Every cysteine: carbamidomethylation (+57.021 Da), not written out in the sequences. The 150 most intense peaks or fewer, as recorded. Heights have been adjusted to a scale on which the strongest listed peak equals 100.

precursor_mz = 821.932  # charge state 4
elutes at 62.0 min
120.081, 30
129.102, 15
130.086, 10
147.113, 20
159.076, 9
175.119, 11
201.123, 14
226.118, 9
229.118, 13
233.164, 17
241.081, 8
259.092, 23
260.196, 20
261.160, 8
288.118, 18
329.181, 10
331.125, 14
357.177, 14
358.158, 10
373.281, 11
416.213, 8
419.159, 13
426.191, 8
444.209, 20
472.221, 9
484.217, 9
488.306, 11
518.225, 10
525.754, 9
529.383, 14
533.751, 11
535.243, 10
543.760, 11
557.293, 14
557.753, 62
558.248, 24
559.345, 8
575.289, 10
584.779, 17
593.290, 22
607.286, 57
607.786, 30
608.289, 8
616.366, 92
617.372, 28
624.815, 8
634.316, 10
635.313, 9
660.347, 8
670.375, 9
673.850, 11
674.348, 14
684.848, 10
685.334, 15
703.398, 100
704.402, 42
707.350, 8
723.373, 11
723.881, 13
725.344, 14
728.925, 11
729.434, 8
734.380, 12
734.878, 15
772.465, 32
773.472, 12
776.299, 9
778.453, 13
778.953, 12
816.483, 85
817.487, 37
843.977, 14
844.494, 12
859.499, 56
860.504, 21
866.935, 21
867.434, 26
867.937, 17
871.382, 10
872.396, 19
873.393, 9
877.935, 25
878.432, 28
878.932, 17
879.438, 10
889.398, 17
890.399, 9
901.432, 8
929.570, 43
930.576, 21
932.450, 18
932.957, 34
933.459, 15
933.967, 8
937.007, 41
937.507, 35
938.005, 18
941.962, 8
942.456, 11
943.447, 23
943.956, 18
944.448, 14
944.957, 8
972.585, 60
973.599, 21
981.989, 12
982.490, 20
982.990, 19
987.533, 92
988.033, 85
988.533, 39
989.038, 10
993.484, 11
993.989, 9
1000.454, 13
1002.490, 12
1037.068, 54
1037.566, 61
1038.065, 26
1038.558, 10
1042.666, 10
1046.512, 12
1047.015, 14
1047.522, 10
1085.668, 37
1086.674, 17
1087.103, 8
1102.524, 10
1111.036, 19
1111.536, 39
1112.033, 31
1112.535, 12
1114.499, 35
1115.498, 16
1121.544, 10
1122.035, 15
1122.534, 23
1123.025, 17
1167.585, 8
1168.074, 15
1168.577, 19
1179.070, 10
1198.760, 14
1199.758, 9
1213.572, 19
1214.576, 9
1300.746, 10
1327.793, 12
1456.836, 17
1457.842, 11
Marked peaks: 147.113 -> y1 +K, 260.196 -> y2 +I, 373.281 -> y3 +I, 488.306 -> y4 +D, 559.345 -> y5 +A, 616.366 -> y6 +G, 703.398 -> y7 +S, 816.483 -> y8 +L, 929.570 -> y9 +I, 1300.746 -> y12 +EEL, 684.848 -> b12^2, 734.380 -> b13^2 +V, 877.935 -> b16^2 +TGE, 1122.035 -> b20^2, 129.102 -> y1-H2O, 130.086 -> y1-NH3, 288.118 -> int TGE, 329.181 -> int LSGA, 331.125 -> int SGAD, 357.177 -> int GADI, 358.158 -> int VEE, 419.159 -> int TGEM, 120.081 -> F immonium, 617.372 -> y6+i, 704.402 -> y7+i, 734.878 -> b13^2+i, 817.487 -> y8+i, 878.432 -> b16^2+i, 878.932 -> b16^2+2i, 879.438 -> b16^2+3i, 930.576 -> y9+i, 1122.534 -> b20^2+i
Plausible peptides:
* RFPQHTIM[+15.9949]AGNVVTGEMVEELILSGADIIK 55%
* FPQHTIM[+15.9949]AGNVVTGEMVEELILSGADIIKVG 30%

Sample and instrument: The origin of the sample is Homo sapiens. How were the ions fragmented? By HCD.